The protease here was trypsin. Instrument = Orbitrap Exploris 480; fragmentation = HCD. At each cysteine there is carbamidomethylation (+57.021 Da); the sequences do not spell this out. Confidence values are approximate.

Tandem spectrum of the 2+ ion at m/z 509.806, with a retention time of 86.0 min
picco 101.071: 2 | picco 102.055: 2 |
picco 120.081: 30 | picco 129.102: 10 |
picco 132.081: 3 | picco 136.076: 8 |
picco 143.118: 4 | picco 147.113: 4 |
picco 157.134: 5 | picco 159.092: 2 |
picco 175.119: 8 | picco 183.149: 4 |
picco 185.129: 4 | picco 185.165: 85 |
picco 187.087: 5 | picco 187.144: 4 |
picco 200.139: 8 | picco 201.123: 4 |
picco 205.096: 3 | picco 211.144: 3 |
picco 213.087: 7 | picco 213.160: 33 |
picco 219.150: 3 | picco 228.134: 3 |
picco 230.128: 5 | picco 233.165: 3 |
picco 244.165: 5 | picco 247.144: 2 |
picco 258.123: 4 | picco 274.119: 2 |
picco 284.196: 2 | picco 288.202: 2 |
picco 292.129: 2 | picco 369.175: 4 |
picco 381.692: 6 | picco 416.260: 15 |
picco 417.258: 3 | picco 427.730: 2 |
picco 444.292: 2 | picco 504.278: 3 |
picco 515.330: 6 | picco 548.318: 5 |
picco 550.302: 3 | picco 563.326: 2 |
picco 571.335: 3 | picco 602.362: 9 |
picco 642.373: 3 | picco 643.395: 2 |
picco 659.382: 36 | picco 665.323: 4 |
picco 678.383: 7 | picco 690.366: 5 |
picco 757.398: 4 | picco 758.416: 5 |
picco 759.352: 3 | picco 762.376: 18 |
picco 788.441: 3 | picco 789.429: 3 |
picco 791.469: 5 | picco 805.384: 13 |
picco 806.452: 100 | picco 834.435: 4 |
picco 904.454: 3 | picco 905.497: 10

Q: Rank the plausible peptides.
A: LVFGSVGALR
Estimated probability: 99%

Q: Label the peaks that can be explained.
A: 175.119 y1 +R, 288.202 y2 +L, 416.260 y4 +GA, 515.330 y5 +V, 602.362 y6 +S, 659.382 y7 +G, 806.452 y8 +F, 213.160 b2 +LV, 504.278 b5 +FGS, 788.441 y8-H2O, 789.429 y8-NH3, 185.165 a2, 157.134 internal AL-CO, 185.129 internal AL, 205.096 internal FG, 219.150 internal VF-CO, 228.134 internal VGA, 247.144 internal VF, 274.119 internal FGS-H2O, 292.129 internal FGS, 120.081 immonium F

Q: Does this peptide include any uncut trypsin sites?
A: None.

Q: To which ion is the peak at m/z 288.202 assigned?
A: m/z 288.202 is labelled y2, which refers to the last 2 residues (LR), charge 1+.